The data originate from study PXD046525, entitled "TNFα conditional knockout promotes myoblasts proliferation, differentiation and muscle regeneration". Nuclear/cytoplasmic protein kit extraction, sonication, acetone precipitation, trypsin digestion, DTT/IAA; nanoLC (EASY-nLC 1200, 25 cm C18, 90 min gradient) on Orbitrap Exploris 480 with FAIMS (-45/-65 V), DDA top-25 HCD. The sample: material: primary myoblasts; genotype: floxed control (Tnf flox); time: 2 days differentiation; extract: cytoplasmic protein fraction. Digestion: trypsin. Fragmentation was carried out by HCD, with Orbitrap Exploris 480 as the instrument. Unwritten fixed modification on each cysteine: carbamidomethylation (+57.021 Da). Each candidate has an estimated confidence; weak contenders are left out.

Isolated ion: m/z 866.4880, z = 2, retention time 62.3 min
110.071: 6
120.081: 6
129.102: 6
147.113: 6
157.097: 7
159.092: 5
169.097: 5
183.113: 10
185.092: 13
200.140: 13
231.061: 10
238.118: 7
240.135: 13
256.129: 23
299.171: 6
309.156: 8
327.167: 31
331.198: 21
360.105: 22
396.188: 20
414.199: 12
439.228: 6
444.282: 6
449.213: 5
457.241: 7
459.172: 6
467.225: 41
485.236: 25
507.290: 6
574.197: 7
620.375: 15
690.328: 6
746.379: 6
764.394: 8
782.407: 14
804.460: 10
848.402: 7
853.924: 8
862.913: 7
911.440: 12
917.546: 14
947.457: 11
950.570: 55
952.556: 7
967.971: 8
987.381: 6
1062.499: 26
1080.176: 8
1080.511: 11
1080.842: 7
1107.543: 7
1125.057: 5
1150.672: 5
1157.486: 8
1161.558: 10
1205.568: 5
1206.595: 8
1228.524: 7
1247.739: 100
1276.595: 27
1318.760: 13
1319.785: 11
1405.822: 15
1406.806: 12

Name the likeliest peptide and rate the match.
  SPAASAPSLPPAAAVLPSK 99%

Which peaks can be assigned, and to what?
147.113 y1 | 331.198 y3 | 444.282 y4 | 950.570 y10 | 1247.739 y13 | 185.092 b2 | 256.129 b3 | 327.167 b4 | 414.199 b5 | 485.236 b6 | 782.407 b9 | 129.102 y1-H2O | 238.118 b3-H2O | 309.156 b4-H2O | 396.188 b5-H2O | 467.225 b6-H2O | 764.394 b9-H2O | 157.097 a2 | 299.171 a4 | 457.241 a6 | 169.097 PA internal | 240.135 PAA internal | 507.290 PPAAAV internal

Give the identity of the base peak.
mz=1247.739; ion=y13; description=the last 13 residues (PSLPPAAAVLPSK), charge 1+